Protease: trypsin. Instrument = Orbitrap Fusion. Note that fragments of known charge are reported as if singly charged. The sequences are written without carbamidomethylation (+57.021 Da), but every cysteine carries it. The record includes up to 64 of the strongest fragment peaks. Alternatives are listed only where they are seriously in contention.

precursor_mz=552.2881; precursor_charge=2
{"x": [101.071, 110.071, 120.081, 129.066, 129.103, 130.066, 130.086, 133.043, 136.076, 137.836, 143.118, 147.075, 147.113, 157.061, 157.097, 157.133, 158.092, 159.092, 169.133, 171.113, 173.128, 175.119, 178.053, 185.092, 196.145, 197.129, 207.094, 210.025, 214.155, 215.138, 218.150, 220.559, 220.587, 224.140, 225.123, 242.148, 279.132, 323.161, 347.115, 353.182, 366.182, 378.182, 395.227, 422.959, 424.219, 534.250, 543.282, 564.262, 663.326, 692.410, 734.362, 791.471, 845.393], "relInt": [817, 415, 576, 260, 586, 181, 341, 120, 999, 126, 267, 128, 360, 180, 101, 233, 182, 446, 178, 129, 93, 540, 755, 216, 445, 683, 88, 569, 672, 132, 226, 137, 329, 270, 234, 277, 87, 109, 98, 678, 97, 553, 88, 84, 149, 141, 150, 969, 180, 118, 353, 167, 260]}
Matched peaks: 101.071 is a1 | 129.103 is y1-H2O | 130.086 is y1-NH3 | 133.043 is imm. C(cam) | 143.118 is AV-CO internal | 147.113 is y1 | 159.092 is imm. W | 171.113 is AV internal | 214.155 is a2 | 218.150 is y2 | 224.140 is b2-H2O | 225.123 is b2-NH3 | 242.148 is b2 | 347.115 is WC internal | 353.182 is b3-NH3 | 378.182 is y3 | 424.219 is b4-NH3 | 543.282 is p-H2O^2 | 564.262 is y4 | 663.326 is y5 | 734.362 is y6 | 845.393 is y7-NH3
Putative peptide: QLQAVWCAK 99%
Modified residues: only the fixed ones
Chemical formula: C49H78N14O13S
Precursor mass error: +2.1 ppm
Bond coverage: 7 of 8
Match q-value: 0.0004
Measured neutral mass: 1102.562 Da
Residues whose order the peaks leave open: Q1-L2